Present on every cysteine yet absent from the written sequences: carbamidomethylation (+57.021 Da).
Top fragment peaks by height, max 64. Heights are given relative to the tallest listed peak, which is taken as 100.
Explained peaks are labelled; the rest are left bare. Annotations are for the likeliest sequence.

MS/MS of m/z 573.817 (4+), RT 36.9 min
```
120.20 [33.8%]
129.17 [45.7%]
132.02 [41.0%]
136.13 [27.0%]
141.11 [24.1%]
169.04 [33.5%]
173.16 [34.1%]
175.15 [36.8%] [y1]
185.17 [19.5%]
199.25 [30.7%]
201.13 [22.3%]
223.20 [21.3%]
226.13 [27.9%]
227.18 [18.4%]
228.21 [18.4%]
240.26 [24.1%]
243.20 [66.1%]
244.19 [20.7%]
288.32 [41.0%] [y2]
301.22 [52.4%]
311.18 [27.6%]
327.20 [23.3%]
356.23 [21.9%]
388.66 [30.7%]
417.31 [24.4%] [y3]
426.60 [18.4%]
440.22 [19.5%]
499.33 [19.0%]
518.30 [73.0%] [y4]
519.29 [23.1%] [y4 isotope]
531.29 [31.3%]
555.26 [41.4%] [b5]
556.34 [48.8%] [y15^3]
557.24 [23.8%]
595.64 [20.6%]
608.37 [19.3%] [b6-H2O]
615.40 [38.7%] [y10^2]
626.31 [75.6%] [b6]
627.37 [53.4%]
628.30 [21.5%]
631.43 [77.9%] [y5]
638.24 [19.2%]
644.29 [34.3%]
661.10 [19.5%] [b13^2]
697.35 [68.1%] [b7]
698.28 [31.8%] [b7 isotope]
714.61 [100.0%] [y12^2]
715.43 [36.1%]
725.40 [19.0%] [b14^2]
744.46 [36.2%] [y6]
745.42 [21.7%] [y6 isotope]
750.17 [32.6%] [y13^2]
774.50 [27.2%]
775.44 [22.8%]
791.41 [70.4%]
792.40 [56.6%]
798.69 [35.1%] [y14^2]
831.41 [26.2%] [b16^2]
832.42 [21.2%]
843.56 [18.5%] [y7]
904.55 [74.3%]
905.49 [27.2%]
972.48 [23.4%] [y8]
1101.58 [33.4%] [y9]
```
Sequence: KEEPAAAPAPTKEEVLLTEIR (firm, 99%)
PTMs: none | Calculated monoisotopic mass: 2291.2373 Da | Bonds covered: 15 of 20 | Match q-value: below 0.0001 | Protein: Large-conductance mechanosensitive channel (mscL, P0A743) | Neutral mass: 2291.239 Da

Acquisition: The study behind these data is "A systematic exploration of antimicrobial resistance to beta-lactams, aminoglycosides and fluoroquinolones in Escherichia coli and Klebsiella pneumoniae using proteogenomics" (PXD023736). The sample was sourced from Escherichia coli. Conditions of this sample: material: cell pellet; medium: Mueller-Hinton II broth; time: overnight culture. Enzymatic digestion was performed using trypsin. Fragmentation by HCD; spectra measured on Orbitrap Fusion Lumos. Low-resolution MS/MS; allow 0.5 m/z on fragment masses.